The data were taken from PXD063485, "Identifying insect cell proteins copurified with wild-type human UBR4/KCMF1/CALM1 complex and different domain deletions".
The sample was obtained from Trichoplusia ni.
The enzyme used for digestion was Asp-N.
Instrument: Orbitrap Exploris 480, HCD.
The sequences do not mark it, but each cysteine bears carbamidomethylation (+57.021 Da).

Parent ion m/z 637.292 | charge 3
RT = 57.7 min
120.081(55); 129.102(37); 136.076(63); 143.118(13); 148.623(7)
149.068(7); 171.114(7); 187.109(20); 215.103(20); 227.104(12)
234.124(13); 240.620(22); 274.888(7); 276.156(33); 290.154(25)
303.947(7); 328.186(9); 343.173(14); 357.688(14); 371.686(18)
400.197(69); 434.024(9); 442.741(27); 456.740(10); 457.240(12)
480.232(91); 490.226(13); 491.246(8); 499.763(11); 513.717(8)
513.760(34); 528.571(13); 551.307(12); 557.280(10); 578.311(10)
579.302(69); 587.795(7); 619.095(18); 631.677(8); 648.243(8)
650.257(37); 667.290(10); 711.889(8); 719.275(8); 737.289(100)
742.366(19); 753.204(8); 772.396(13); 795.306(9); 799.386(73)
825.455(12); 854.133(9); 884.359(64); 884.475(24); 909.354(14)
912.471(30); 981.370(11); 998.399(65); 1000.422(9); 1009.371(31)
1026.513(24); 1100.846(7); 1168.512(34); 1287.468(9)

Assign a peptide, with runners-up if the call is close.
DARHVYGLNFSCREDA (confident)

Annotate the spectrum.
- 120.081: imm(F)
- 136.076: imm(Y)
- 143.118: GL-CO internal
- 171.114: GL internal
- 240.620: b4++
- 290.154: b5++
- 343.173: b3
- 371.686: b6++
- 400.197: b7++
- 456.740: b8++
- 457.240: b8++ 13C
- 480.232: b4
- 490.226: y4
- 513.760: b9++
- 551.307: a5
- 579.302: b5
- 650.257: y5
- 719.275: y6-H2O
- 737.289: y6
- 742.366: b6
- 799.386: b7
- 884.359: y7
- 884.475: a8
- 912.471: b8
- 981.370: y8-NH3
- 998.399: y8
- 1026.513: b9
- 1168.512: y10

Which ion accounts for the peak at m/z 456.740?
The ion b8++ gives the peak at m/z 456.740; it corresponds to the first 8 residues (DARHVYGL), charge 2+.

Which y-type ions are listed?
y4, y5, y6, y7, y8 and y10.

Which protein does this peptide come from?
Protein enabled (LOC113505047, A0A7E5WRE6), residues 120 to 135.